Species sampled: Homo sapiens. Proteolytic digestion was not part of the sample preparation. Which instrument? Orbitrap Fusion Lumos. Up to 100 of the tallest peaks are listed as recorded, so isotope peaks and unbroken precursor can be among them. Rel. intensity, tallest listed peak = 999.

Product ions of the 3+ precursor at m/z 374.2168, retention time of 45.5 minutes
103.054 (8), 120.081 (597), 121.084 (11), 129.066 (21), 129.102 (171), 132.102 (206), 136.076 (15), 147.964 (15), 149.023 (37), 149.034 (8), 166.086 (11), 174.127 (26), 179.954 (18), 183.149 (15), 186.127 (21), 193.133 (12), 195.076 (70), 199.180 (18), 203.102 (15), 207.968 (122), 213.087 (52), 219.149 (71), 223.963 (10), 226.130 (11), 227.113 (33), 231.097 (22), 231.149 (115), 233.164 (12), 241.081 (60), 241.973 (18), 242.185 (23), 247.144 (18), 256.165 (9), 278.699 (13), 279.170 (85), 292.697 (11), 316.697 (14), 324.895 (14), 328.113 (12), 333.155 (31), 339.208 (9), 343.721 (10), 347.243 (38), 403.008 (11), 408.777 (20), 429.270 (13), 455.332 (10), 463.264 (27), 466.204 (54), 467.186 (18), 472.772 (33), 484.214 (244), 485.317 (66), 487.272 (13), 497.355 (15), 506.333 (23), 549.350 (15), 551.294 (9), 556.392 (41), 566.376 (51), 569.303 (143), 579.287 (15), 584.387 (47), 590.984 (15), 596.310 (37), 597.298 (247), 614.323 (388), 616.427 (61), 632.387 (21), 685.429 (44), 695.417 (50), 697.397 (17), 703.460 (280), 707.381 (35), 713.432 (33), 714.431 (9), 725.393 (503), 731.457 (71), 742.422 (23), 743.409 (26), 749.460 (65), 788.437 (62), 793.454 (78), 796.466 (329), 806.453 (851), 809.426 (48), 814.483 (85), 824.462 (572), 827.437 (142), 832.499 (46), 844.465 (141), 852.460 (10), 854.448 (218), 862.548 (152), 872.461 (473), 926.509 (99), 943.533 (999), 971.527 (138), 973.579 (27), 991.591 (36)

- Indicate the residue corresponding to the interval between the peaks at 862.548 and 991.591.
  Observed difference: 129.043. Matching residue: glutamate (E). Residue mass: 129.043.

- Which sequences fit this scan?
  EESRIKVFL 99%

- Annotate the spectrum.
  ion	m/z
Imm-F	120.081
Imm-F isotope	121.084
y1	132.102
a2	231.097
b2-H2O	241.081
y2	279.170
b3-H2O	328.113
b4-H2O	484.214
internal SRIK	485.317
internal RIKV	497.355
y4	506.333
b5-H2O	597.298
b6-H2O	725.393
b6	743.409
b7-H2O	824.462
y7	862.548
b8-H2O	971.527
y8-H2O	973.579
y8	991.591

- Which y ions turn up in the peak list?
  y1, y2, y4, y7 and y8.